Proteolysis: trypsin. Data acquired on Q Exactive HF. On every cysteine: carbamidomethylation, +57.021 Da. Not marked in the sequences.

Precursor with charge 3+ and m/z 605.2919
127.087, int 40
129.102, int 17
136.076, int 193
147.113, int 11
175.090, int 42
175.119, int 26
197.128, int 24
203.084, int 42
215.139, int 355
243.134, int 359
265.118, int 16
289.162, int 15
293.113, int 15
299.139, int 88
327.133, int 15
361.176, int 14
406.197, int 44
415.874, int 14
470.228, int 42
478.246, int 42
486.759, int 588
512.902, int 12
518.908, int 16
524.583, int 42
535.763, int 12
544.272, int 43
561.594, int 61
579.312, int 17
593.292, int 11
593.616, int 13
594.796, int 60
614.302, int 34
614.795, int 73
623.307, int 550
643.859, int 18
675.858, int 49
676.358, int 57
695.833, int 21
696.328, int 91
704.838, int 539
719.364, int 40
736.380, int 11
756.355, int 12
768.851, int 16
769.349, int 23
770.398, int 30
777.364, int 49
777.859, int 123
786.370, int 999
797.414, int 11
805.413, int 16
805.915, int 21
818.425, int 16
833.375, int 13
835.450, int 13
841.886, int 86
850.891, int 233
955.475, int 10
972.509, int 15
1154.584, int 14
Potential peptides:
#1 LEYYGTDHVQYRNR - 99%
Elemental formula: C80H116N24O25; Theoretical neutral mass: 1812.8543 Da; Precursor mass error: -0.3 ppm; From protein: Lysozyme (Lp19_1202, A0A165RVQ5); Neutral mass: 1812.854 Da; Order taken from the database: Q10-R12
Annotation: imm(Y) at 136.08, y1+ at 175.12, a2+ at 215.14, b2+ at 243.13, int EY-CO at 265.12, y2+ at 289.16, int EY at 293.11, int YY-CO at 299.14, int YY at 327.13, b3+ at 406.20, y11+++ at 470.23, y7-NH3++ at 478.25, y7++ at 486.76, y12+++ at 524.58, y8-NH3++ at 535.76, y8++ at 544.27, y9++ at 594.80, y10-H2O++ at 614.30, y10-NH3++ at 614.80, y10++ at 623.31, y11-H2O++ at 695.83, y11-NH3++ at 696.33, y11++ at 704.84, y5-NH3+ at 719.36, y5+ at 736.38, y12-H2O++ at 777.36, y12-NH3++ at 777.86, y12++ at 786.37, y6-NH3+ at 818.43, y6+ at 835.45, y13-H2O++ at 841.89, y13++ at 850.89, y7+ at 972.51